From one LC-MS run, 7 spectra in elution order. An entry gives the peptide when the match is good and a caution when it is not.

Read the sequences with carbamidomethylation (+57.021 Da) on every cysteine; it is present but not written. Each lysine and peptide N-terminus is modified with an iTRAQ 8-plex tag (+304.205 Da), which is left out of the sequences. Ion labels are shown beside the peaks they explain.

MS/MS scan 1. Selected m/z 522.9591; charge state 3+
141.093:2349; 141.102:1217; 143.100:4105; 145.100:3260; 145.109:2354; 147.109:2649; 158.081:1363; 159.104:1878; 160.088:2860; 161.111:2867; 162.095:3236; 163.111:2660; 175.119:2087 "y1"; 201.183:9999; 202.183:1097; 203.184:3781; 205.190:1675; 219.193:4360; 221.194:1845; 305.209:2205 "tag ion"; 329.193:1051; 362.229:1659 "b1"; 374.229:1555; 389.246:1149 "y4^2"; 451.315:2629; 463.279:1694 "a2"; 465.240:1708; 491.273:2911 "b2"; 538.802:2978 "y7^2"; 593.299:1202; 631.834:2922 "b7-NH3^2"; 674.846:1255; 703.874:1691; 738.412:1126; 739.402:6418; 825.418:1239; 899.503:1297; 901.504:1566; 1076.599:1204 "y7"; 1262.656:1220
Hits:
  GEP[Oxidation]GEKGP[Oxidation]R	35%
  anything else	65%

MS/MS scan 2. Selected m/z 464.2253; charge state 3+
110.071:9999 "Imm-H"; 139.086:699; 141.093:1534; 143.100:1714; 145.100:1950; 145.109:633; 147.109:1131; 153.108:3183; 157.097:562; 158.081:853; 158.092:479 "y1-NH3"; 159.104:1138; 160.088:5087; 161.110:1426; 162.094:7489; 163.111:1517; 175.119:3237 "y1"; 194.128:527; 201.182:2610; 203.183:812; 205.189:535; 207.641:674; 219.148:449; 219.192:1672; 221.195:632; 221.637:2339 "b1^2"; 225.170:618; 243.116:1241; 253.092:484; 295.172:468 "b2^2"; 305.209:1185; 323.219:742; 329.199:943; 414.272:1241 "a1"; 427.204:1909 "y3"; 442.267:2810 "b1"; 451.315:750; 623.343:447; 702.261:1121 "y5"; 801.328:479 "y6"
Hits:
  HFVCDHDR at M+1	98%
Molecular formula: C52[13C]7H88N19[15N]O17S | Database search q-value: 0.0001

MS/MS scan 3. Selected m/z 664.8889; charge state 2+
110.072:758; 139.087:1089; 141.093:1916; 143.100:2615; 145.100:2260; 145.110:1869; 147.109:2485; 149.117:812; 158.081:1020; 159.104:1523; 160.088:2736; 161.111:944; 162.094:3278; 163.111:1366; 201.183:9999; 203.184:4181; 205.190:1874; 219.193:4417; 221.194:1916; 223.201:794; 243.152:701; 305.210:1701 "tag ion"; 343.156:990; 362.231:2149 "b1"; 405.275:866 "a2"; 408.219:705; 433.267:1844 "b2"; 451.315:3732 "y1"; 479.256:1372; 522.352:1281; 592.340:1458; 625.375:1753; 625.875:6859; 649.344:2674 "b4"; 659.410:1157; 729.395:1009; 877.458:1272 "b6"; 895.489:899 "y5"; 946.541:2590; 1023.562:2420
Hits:
  GATDIDK at M+1	95%
Molecular formula: C43[13C]14H98N14[15N]2O19 | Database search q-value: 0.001

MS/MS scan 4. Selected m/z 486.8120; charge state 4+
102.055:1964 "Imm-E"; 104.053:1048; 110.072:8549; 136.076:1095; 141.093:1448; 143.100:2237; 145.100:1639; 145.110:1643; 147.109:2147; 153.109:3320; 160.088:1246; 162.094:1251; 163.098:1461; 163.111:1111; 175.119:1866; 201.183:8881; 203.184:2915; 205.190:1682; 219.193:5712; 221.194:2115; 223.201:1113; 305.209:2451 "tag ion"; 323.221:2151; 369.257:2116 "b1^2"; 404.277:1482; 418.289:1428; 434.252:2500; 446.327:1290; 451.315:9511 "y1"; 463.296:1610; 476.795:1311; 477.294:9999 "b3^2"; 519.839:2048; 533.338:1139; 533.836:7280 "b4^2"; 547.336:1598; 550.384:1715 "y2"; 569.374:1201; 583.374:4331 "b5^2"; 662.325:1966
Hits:
  KSELVVEVK at M+1	99%
Molecular formula: C67[13C]21H155N20[15N]3O24 | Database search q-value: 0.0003

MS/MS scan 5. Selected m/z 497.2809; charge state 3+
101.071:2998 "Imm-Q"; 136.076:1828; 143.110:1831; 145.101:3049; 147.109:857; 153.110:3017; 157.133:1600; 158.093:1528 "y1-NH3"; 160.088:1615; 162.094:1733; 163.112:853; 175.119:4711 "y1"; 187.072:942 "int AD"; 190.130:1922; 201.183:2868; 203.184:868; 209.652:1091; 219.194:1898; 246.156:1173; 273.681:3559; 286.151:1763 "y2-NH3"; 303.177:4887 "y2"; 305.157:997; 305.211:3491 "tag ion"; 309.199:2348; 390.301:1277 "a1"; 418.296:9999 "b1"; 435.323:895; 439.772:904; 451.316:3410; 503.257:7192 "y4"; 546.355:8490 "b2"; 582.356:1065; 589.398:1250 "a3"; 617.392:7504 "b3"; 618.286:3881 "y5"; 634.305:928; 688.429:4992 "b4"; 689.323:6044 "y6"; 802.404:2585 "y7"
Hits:
  LQAAIADAEQR	99%
Molecular formula: C56[13C]7H108N19[15N]O21 | Mass error: +0.4 ppm | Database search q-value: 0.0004

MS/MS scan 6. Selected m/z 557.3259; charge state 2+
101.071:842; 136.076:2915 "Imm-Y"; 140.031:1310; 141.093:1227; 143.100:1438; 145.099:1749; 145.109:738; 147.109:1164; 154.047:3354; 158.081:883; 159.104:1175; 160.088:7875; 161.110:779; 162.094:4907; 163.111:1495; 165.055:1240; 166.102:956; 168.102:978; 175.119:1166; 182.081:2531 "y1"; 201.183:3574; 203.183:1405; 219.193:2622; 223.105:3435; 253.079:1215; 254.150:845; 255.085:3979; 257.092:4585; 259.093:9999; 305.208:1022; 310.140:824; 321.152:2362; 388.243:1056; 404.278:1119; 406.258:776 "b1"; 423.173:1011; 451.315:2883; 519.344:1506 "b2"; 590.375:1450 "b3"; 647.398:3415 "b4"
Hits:
  TLAGITAY	65%
  anything else	35%

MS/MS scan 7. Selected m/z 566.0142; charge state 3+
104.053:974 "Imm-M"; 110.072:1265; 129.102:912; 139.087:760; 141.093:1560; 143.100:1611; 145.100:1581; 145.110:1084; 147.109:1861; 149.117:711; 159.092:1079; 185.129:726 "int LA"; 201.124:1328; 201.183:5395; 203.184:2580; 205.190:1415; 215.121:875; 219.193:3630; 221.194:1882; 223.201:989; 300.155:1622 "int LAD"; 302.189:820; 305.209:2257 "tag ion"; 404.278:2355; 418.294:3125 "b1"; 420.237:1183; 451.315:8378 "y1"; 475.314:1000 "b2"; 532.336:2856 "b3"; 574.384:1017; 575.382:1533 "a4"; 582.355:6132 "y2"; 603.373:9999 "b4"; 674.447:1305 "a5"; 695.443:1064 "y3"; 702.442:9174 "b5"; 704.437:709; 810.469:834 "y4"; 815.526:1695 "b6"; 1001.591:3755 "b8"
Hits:
  LGGAVLADIMK	99%
Molecular formula: C62[13C]14H134N18[15N]2O20S | Mass error: -0.4 ppm | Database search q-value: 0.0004

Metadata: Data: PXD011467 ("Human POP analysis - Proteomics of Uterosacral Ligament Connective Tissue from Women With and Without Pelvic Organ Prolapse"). Sampled organism(s): Homo sapiens. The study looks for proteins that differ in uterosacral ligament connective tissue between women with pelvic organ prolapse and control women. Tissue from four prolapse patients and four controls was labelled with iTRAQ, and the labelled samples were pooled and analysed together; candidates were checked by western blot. Sample conditions: material: uterosacral ligament connective tissue. Digested with trypsin. Note that the instrument was Q Exactive.